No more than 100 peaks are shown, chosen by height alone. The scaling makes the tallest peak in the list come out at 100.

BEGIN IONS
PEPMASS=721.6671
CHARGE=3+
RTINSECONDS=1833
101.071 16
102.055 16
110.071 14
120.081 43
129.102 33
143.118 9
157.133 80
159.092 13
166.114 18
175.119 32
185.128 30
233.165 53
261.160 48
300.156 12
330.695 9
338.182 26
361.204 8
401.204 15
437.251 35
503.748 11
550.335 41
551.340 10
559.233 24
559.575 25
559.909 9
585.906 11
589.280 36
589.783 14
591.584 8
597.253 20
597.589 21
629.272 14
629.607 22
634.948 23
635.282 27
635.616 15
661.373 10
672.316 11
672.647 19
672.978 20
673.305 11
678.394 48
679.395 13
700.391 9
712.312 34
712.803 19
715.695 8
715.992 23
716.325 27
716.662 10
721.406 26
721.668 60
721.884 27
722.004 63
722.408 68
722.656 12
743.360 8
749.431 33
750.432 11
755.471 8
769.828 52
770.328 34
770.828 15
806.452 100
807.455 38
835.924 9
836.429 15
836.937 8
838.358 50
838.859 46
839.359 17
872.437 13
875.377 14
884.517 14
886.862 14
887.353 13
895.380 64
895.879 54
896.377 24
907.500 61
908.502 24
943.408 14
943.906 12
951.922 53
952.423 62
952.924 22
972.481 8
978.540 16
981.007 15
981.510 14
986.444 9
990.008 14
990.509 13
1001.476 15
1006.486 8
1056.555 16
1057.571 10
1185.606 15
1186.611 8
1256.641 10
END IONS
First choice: FLLNHDMDWVACNSGERR
Conf.: confident
Calculated monoisotopic mass: 2161.9786 Da; Share of listed intensity explained: 50%; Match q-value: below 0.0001; Neutral mass: 2161.979 Da
Labelled peaks:
| m/z | ion |
|---|---|
| 175.12 | y1 |
| 166.11 | y2++ |
| 589.28 | y10++ |
| 712.31 | y12++ |
| 769.83 | y13++ |
| 838.36 | y14++ |
| 895.38 | y15++ |
| 597.25 | y15+++ |
| 951.92 | y16++ |
| 634.95 | y16+++ |
| 672.65 | y17+++ |
| 261.16 | b2 |
| 986.44 | b8 |
| 875.38 | y8-NH3 |
| 886.86 | y15-NH3++ |
| 943.41 | y16-NH3++ |
| 233.17 | a2 |
| 715.99 | precursor-NH3+++ |
| 721.67 | precursor+++ |
| 102.06 | imm. E |
| 110.07 | imm. H |
| 120.08 | imm. F |
| 159.09 | imm. W |
| 589.78 | y10++ isotope |
| 597.59 | y15+++ isotope |
| 635.28 | y16+++ isotope |
| 635.62 | y16+++ 2nd isotope |
| 672.98 | y17+++ isotope |
| 716.33 | precursor-NH3+++ isotope |
| 716.66 | precursor-NH3+++ 2nd isotope |
| 722.00 | precursor+++ isotope |
| 770.33 | y13++ isotope |
| 770.83 | y13++ 2nd isotope |
| 838.86 | y14++ isotope |
| 839.36 | y14++ 2nd isotope |
| 895.88 | y15++ isotope |
| 896.38 | y15++ 2nd isotope |
| 943.91 | y16-NH3++ isotope |
| 952.42 | y16++ isotope |
| 952.92 | y16++ 2nd isotope |
Likely also present: AIDTLKLEGDEATGAQIVYR [z=3] - b2 185.13, b3 300.16, y2 338.18, b4 401.20, y3 437.25, y4 550.34, y5 678.39, y6 749.43, b7 755.47, y7 806.45, y8 907.50, y9 978.54, b10 1056.56, b11 1185.61, b12 1256.64

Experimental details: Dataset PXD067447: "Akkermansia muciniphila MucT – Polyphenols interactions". Organism(s): Akkermansia muciniphila ATCC BAA-835. The sample: strain: MucT (ATCC BAA-835); material: cells; medium: basal medium; treatment: vehicle control; time: 21 h. Enzyme: trypsin. For these measurements the instrument was Orbitrap Exploris 480 and fragmentation was done by HCD.